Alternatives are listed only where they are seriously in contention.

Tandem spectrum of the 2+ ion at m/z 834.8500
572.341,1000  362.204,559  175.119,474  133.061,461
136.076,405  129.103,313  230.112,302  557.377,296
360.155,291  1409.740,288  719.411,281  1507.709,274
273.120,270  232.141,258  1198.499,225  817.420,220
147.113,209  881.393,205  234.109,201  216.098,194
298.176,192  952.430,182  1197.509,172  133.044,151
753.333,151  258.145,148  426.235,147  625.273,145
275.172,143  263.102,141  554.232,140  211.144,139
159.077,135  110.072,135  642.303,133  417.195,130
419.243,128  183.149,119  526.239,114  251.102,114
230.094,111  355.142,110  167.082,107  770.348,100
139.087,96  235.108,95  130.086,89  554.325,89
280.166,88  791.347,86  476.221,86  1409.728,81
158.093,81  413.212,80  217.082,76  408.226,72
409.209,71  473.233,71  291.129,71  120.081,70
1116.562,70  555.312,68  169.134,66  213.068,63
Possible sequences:
#1 QGTFHAQQAMDYGTN, 85%
Monoisotopic mass: 1667.6998 Da
Precursor error: -8.6 ppm
Share of listed intensity explained: 30%
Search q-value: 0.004
Specificity: one end was not made by the enzyme
Residues whose order the peaks leave open: Q1-A6, Q8-Y12
Annotated peaks:
imm(H) 110.072
imm(F) 120.081
y1 133.061
imm(Y) 136.076
a2 158.093
y2-H2O 216.098
y2-NH3 217.082
y2 234.109
y3-H2O 273.120
y3 291.129
b9-H2O++ 476.221
b5-NH3 554.232
b6-NH3 625.273
b6 642.303
b7-NH3 753.333
b7 770.348
b8-NH3 881.393
b9-NH3 952.430
b11-H2O 1197.509
b11-NH3 1198.499

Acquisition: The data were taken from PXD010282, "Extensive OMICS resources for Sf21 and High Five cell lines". Species in the dataset: Spodoptera frugiperda and Trichoplusia ni. Sample details: strain: Sf21; material: cells; extract: tryptic peptides, high pH reversed-phase prefractionated; method: MaxQuant Andromeda peak list, HCD FTMS. Proteins were subjected to digestion with trypsin. Charge deconvolution was applied to those fragments whose charge was readable.